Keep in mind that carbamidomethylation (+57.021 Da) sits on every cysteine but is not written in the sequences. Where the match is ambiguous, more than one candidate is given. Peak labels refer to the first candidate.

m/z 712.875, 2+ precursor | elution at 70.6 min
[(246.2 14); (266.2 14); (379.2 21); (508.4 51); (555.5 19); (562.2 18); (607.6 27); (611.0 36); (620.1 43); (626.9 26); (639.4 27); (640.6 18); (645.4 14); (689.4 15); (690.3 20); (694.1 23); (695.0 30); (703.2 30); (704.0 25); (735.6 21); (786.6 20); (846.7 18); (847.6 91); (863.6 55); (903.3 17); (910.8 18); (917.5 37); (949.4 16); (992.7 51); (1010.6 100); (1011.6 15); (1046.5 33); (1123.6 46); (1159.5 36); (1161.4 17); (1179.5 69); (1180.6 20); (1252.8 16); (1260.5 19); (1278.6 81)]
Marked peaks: 266.2 (y2); 379.2 (y3); 508.4 (y4); 607.6 (y5); 735.6 (y6); 863.6 (y7); 992.7 (y8); 1123.6 (y9); 1252.8 (y10); 626.9 (y10²⁺); 562.2 (b5); 690.3 (b6); 917.5 (b8); 1046.5 (b9); 1159.5 (b10)
Peptide call: TAEMEQQVEILK(+6.02) (firm)
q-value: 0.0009
Source protein: Protein SLA2 (SLA2, P33338)
Protein positions: 931-942

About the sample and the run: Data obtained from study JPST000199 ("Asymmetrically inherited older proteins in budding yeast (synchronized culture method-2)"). The sample under study is from Saccharomyces cerevisiae. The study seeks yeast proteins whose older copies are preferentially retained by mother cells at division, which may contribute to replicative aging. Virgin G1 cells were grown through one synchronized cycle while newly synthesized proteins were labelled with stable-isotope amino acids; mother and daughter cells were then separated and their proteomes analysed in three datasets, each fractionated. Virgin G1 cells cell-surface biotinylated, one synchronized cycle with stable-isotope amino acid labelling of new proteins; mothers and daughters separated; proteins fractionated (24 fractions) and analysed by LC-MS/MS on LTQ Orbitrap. Conditions of this sample: run type: fraction series; material: mother cells; time: one synchronized cell cycle from virgin G1 cells; fraction: 3. For digestion, trypsin was used. MS used: LTQ Orbitrap. Fragment tolerance: 0.5 m/z.